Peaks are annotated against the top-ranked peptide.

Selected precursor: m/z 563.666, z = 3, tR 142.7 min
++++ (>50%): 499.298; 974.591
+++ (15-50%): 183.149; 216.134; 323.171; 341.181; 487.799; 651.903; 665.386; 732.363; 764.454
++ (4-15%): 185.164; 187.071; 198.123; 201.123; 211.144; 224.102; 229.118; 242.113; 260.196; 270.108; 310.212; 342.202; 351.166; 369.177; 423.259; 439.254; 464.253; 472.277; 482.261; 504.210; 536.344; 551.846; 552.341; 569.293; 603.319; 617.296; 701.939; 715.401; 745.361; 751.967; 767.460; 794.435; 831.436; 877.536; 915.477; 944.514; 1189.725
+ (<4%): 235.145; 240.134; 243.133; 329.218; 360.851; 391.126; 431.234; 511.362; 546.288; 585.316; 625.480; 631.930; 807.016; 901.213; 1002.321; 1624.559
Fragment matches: 974.591 = y8 | 216.134 = int(SK) | 764.454 = y6 | 665.386 = y5 | 487.799 = y8 2+ | 651.903 = y11 2+ | 183.149 = int(PI-CO) | 552.341 = int(PIVEL) | 369.177 = b4-H2O | 270.108 = b3-H2O | 201.123 = int(TV) | 715.401 = b7 | 551.846 = y9 2+ | 423.259 = y3 | 877.536 = y7 | 536.344 = y4 | 439.254 = int(PIVE) | 260.196 = y2 | 198.123 = int(SK-H2O) | 211.144 = int(PI) | 482.261 = b5-H2O | 1189.725 = y10 | 342.202 = int(IVE) | 751.967 = y13 2+ | 187.071 = b2 | 569.293 = b6-H2O | 310.212 = int(PIV) | 229.118 = int(VE) | 794.435 = b8-H2O | 243.133 = int(EL) | 329.218 = int(LSK)
Rank 1: EGTVLSKPIVELYLK, probability 99%
Mods: none; Monoisotopic mass: 1687.9760 Da; Share of listed intensity explained: 60%; Bond coverage: 11 of 14; Species: Chlorobaculum tepidum; Precursor neutral mass: 1687.976 Da; Order not shown by the fragments: E1-G2, T3-V4, L14-K15

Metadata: In terms of species, the sample is from Chlorobaculum tepidum TLS. Conditions of this sample: material: whole cell lysate; time: 40 hours post incubation. The enzyme used for digestion was trypsin. How were the ions fragmented? By HCD.